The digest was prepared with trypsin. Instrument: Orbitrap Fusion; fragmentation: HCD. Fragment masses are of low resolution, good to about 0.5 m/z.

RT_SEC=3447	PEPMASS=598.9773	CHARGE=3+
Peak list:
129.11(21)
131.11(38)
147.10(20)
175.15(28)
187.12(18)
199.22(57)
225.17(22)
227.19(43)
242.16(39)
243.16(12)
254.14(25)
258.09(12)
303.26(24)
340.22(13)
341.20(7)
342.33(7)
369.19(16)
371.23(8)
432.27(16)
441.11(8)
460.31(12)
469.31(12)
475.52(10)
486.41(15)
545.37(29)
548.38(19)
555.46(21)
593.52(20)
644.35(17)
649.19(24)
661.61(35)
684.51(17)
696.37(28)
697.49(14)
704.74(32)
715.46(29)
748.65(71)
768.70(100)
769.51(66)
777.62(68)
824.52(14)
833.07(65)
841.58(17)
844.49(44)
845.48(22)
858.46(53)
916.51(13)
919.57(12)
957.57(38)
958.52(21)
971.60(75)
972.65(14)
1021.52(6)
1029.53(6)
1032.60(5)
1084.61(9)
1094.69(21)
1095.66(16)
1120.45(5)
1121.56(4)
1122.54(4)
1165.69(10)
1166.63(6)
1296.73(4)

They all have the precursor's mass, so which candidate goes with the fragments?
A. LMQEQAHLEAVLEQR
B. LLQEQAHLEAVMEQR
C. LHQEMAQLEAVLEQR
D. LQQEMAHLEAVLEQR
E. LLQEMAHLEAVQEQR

D fits best. Matched b and y ion counts: 11 for A, 5 for B, 10 for C, 15 for D and 8 for E.

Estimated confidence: 99%
Matched peaks:
175.15,y1
303.26,y2
432.27,y3
545.37,y4
644.35,y5
715.46,y6
844.49,y7
957.57,y8
1094.69,y9
1165.69,y10
1296.73,y11
649.19,y11(2+)
777.62,y13(2+)
841.58,y14(2+)
242.16,b2
225.17,b2-17
342.33,a3
845.48,y7+i
958.52,y8+i
1095.66,y9+i
1166.63,y10+i